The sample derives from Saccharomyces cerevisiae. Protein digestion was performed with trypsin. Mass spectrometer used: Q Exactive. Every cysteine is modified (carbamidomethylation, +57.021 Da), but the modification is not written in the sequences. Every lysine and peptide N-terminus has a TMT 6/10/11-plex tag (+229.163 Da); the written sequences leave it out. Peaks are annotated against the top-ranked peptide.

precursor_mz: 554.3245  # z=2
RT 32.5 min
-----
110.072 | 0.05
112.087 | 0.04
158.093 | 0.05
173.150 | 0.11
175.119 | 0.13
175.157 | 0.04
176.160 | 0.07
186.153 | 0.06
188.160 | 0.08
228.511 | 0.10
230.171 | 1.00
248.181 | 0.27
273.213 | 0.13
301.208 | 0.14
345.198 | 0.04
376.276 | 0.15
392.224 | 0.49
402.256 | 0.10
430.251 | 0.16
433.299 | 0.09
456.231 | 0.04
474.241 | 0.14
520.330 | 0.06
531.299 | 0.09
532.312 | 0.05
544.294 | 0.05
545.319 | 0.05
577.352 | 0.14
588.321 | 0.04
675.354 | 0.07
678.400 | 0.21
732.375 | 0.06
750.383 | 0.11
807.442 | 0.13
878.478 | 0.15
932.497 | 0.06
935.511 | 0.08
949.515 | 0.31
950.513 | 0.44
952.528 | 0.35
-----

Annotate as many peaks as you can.
tag ion = 230.17, a1 = 273.21, b1 = 301.21, y1 = 376.28, a2 = 402.26, b2 = 430.25, y2 = 433.30, y3 = 520.33, b3 = 531.30, parent-H2O²⁺ = 545.32, y4 = 577.35, b4 = 588.32, b5 = 675.35, y5 = 678.40, b6 = 732.38, y6 = 807.44

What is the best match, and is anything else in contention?
1. AETGSGK, probability 99%

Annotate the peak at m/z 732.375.
Ion: b6. m/z: 732.375. Corresponds to the first 6 residues (AETGSG), charge 1+.

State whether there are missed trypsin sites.
No missed sites.